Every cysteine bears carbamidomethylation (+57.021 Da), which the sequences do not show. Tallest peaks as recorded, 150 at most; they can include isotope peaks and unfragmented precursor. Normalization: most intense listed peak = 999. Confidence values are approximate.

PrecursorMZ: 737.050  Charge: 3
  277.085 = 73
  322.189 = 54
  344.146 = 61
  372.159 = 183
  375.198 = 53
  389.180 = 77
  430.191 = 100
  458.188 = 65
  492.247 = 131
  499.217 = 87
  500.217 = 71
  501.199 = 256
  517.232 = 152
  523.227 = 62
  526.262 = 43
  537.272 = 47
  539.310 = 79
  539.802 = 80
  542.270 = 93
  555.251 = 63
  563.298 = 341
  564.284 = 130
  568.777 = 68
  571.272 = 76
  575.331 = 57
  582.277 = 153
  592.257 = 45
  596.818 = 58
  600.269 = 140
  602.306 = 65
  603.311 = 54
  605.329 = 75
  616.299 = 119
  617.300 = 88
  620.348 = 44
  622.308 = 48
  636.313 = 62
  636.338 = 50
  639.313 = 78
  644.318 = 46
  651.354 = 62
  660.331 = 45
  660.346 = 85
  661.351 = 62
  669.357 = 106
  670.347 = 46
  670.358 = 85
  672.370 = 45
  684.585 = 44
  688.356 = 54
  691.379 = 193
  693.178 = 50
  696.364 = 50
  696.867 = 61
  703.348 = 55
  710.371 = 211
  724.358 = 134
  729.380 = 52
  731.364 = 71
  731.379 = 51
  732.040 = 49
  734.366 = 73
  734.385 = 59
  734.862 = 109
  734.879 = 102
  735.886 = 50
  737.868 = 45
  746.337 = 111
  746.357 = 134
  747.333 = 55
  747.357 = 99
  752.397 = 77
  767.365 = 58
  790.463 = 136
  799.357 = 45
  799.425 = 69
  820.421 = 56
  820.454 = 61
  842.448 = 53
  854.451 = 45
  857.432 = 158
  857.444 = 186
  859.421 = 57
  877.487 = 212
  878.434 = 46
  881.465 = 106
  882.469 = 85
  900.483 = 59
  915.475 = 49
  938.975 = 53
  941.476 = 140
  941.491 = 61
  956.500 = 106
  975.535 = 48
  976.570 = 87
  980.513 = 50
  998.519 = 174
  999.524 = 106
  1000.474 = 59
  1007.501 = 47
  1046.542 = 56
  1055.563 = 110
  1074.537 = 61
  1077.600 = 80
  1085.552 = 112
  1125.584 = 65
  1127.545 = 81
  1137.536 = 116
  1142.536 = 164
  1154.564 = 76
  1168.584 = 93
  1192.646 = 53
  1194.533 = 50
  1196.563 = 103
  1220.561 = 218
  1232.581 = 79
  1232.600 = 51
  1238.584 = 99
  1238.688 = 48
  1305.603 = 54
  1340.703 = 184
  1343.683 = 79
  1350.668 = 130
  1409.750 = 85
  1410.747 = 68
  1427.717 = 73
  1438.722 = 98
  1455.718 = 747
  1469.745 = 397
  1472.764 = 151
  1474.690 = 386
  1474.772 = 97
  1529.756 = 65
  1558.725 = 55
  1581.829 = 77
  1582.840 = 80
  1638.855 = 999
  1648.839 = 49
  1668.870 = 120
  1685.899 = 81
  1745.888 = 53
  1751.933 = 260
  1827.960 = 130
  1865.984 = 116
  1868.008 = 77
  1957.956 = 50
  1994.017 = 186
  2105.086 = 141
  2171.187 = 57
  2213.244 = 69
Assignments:
563.298: y(5)
691.379: y(6)
790.463: y(7)
877.487: y(8)
976.570: y(9)
1077.600: y(10)
539.310: y(10)²⁺
1192.646: y(11)
596.818: y(11)²⁺
670.347: y(12)²⁺
734.879: y(13)²⁺
1581.829: y(14)
1638.855: y(15)
1751.933: y(16)
1865.984: y(17)
344.146: b(3)
458.188: b(4)
571.272: b(5)
724.358: b(7)-NH3
1000.474: b(9)-NH3
430.191: a(4)
731.364: prec-NH3³⁺
389.180: int PGYA
1582.840: y(14) M+1
Ranking:
- DVENLGLEFDTVSVKPGYAR (99%)
Mods: none
Calculated mass: 2208.1063 Da
Backbone bonds with an ion: 13 of 19
Protein match: Large ribosomal subunit protein bL9 (rplI, A0A3M7TH05)
Protein positions: 8-27
Protein's organism: Chryseobacterium nematophagum
Measured neutral mass: 2208.128 Da
Stretches of unproven order: D1-E3, P16-R20

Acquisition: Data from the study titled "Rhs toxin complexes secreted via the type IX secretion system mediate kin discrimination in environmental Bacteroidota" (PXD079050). This one is from Chryseobacterium nematophagum. The sample: material: culture supernatant (secreted proteins); time: overnight culture; extract: TCA precipitation. The peptides result from digestion with trypsin. The mass spectrometer used for acquisition was timsTOF HT.